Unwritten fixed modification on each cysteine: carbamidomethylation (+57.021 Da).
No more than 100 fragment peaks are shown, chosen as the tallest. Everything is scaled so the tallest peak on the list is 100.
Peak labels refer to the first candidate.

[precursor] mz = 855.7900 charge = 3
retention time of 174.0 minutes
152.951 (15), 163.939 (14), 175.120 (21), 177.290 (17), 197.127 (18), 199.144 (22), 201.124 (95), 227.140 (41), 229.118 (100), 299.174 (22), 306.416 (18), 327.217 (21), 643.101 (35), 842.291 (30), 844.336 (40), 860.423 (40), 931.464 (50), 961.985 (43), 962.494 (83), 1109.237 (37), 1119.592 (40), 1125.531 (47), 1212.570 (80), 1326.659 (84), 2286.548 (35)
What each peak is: 175.12 -> y(1) +R, 860.42 -> y(9), 931.46 -> y(10) +A, 1125.53 -> y(12) +GH, 1212.57 -> y(13) +S, 961.99 -> y(20)(2+), 1119.59 -> y(23)(2+) +TTL, 229.12 -> b(2) +DL, 201.12 -> a(2), 962.49 -> y(20)(2+) iso1
Peptide call: DLVTTLGGALLWLSGHAGTQ[+0.9840]AQGAAR, 50%; DLVTTLGGALLWLSGHAGTQAQ[+0.9840]GAAR, 40%
From protein: Thymidine phosphorylase (TYMP, P19971)
Protein positions: 304-329
Precursor neutral mass: 2564.348 Da

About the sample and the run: Taxon: Homo sapiens. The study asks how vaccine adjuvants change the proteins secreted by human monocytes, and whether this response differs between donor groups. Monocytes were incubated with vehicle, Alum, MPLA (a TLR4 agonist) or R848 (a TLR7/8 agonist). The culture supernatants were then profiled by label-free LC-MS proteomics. Recorded for this sample: material: monocyte culture supernatant (secretome); method: SDS-PAGE in-gel digest, nanoLC-MS/MS Q Exactive HCD, label-free. Enzymatic digestion was performed using trypsin. Fragmentation used: HCD.